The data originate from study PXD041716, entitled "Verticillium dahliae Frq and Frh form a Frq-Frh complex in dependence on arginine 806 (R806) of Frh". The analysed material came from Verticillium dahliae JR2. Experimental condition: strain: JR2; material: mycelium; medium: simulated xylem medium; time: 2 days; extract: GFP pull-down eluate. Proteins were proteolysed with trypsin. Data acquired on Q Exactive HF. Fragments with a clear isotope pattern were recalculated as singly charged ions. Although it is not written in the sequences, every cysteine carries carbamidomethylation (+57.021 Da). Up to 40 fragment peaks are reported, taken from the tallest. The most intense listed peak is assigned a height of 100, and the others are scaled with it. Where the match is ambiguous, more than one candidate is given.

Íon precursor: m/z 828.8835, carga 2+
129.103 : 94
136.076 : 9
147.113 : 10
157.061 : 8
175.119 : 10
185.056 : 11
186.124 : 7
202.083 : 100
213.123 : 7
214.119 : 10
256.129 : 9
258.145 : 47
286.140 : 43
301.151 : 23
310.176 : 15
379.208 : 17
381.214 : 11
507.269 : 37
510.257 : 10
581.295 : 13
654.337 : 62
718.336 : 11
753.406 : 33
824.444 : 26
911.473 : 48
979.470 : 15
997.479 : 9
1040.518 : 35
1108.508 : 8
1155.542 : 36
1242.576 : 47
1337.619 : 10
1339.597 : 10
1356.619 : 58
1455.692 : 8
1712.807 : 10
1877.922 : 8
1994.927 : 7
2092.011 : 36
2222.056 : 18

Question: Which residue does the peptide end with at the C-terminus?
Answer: The residue is arginine (R).

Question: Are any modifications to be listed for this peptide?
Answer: None.

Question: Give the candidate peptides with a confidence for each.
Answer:
#1 SNVNSDESAVFGAGFR 99%

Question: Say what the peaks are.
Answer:
y1 +R 175.119
y3 +GF 379.208
y5 +GA 507.269
y6 +F 654.337
y7 +V 753.406
y8 +A 824.444
y9 +S 911.473
y10 +E 1040.518
y11 +D 1155.542
y12 +S 1242.576
y13 +N 1356.619
y14 +V 1455.692
b2 +SN 202.083
b3 +V 301.151
y13-NH3 1339.597
b2-NH3 185.056
NV-CO internal 186.124
NV internal 214.119
SAV internal 258.145

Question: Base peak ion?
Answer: m/z 202.083 is assigned as b2, that is, the first 2 residues (SN), charge 1+.

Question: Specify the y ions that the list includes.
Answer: y1, y3, y5, y6, y7, y8, y9, y10, y11, y12, y13 and y14.